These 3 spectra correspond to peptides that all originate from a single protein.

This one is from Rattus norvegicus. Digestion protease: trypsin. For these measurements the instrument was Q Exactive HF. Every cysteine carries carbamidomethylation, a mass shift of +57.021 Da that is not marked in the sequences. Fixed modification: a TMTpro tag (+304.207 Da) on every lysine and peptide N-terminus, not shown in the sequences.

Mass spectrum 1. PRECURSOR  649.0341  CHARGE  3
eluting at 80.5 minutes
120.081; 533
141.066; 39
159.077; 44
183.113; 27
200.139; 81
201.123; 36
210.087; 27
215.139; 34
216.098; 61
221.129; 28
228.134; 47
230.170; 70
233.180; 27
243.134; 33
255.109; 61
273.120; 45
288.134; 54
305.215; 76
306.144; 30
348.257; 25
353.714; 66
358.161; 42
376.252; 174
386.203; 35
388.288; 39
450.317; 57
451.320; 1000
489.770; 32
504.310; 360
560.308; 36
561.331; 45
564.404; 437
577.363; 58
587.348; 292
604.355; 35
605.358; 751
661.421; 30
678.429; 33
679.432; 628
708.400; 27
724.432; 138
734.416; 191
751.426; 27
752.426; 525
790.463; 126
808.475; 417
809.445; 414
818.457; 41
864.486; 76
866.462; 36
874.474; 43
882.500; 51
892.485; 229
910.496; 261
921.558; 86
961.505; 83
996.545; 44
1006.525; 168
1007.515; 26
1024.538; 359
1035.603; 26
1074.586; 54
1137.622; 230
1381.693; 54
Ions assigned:
451.32 → y1
564.40 → y2
679.43 → y3
808.48 → y4
921.56 → y5
1035.60 → y6
376.25 → b1
504.31 → b2
605.36 → b3
752.43 → b4
809.45 → b5
910.50 → b6
1024.54 → b7
1137.62 → b8
1381.69 → b10
661.42 → y3-H2O
790.46 → y4-H2O
587.35 → b3-H2O
734.42 → b4-H2O
892.49 → b6-H2O
1006.53 → b7-H2O
1007.52 → b7-NH3
348.26 → a1
577.36 → a3
724.43 → a4
882.50 → a6
996.55 → a7
141.07 → int. GT-H2O
159.08 → int. GT
200.14 → int. NL-CO
215.14 → int. LE-CO
216.10 → int. TN
228.13 → int. NL
243.13 → int. LE
255.11 → int. GTN-H2O
273.12 → int. GTN
288.13 → int. TFG-H2O
306.14 → int. TFG
358.16 → int. LED
386.20 → int. GTNL
120.08 → F immonium
305.22 → whole tag
Top candidate: AQTFGTNLEDIK 0.99

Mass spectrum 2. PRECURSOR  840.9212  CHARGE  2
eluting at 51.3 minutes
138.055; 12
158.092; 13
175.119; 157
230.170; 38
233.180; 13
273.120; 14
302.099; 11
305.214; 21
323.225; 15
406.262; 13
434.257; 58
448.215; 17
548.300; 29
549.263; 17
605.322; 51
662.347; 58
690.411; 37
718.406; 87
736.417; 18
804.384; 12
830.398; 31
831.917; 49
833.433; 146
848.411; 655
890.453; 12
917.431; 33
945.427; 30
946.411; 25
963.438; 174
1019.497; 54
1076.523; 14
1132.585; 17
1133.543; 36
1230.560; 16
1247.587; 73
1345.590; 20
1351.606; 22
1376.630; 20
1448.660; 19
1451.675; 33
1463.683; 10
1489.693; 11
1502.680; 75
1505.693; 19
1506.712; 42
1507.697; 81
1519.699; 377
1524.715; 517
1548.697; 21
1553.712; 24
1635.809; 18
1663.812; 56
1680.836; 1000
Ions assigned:
175.12 → y1
448.22 → y4
549.26 → y5
662.35 → y6
848.41 → y8
963.44 → y9
1076.52 → y10
1133.54 → y11
1247.59 → y12
434.26 → b1
548.30 → b2
605.32 → b3
718.41 → b4
833.43 → b5
890.45 → b6
1019.50 → b7
1132.59 → b8
1506.71 → b12
158.09 → y1-NH3
273.12 → y2-NH3
830.40 → y8-H2O
945.43 → y9-H2O
946.41 → y9-NH3
1230.56 → y12-NH3
1489.69 → b12-NH3
406.26 → a1
690.41 → a4
831.92 → precursor-H2O++
1680.84 → precursor
302.10 → int. N(+0.98)GE
305.21 → whole tag
Top candidate: ENGIN(+0.98)GELTSADR 0.99

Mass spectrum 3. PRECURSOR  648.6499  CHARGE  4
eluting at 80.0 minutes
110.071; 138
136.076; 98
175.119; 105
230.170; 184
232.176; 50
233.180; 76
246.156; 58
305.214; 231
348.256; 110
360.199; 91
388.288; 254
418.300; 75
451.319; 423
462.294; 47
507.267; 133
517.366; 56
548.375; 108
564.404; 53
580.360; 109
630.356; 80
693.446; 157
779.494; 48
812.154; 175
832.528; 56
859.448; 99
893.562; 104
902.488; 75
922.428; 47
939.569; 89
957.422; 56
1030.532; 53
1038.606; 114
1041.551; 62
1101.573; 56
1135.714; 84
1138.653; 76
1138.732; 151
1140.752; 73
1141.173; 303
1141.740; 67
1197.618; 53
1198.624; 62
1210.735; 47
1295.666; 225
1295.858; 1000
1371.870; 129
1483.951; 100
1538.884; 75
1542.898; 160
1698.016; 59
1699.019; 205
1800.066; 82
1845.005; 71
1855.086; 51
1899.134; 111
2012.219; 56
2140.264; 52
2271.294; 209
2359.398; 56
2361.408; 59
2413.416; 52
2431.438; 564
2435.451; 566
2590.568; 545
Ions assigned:
451.32 → y1
580.36 → y2
693.45 → y3
893.56 → y5
462.29 → b3++
1038.61 → b4
1699.02 → b7
1800.07 → b8
1899.13 → b9
2012.22 → b10
305.21 → whole tag
Top candidate: KAN(+0.98)DKLDTVLEK 0.98

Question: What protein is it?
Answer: Microtubule-associated protein 2 (Map2, P15146).